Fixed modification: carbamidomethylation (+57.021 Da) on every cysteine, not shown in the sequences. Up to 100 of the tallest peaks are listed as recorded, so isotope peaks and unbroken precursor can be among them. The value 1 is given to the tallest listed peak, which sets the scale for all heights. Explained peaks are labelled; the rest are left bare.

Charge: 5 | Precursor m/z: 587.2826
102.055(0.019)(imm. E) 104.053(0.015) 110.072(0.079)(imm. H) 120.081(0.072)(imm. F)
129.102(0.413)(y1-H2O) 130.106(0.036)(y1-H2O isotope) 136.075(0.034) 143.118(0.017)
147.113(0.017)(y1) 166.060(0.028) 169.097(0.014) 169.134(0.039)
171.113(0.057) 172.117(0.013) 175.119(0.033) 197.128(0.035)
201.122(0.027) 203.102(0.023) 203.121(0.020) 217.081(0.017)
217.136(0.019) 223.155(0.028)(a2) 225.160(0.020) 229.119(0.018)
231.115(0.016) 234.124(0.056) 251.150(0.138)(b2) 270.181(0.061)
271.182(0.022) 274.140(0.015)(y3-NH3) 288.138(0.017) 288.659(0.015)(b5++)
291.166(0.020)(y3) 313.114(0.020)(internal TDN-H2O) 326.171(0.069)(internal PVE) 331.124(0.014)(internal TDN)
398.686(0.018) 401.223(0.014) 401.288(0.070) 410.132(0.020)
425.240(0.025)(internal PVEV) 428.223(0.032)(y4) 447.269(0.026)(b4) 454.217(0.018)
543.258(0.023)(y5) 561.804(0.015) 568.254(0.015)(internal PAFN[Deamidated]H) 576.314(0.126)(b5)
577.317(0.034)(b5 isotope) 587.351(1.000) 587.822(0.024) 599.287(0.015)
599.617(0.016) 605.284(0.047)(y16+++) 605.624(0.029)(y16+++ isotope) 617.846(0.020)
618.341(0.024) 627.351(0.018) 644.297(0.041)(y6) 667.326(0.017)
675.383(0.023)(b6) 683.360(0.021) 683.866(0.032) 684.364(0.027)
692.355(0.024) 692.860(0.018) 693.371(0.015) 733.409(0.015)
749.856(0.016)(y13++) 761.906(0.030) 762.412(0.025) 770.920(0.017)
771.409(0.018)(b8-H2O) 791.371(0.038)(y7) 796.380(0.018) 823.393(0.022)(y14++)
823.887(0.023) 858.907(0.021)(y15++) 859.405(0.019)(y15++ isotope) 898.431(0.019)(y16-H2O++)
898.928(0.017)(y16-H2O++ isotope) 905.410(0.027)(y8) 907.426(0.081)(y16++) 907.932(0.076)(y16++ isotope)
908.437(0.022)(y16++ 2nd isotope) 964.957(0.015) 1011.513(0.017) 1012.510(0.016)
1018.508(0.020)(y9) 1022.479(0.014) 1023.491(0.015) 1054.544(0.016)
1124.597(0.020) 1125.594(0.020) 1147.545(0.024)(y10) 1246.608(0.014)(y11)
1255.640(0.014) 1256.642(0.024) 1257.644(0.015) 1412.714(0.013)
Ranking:
1. LHPVEVGGTDNPAFN[Deamidated]HVELNFTDHSGK (95%)
Modified residues: deamidation on N15 | Formula: C129H190N36O43 | Monoisotopic mass: 2931.3787 Da | Precursor error: -0.7 ppm | Cleavages seen: 18 of 26 | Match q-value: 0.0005 | Protein match: Sodium-coupled monocarboxylate transporter 1 (Slc5a8, Q8BYF6)

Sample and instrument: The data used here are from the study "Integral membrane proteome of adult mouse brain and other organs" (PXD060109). Sample organism: Mus musculus. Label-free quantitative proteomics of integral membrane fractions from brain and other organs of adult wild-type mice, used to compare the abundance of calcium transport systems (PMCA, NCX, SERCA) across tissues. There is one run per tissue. Recorded for this sample: genotype: wild type; material: kidney; extract: integral membrane fraction (carbonate-extracted); time: adult. The protease used was trypsin.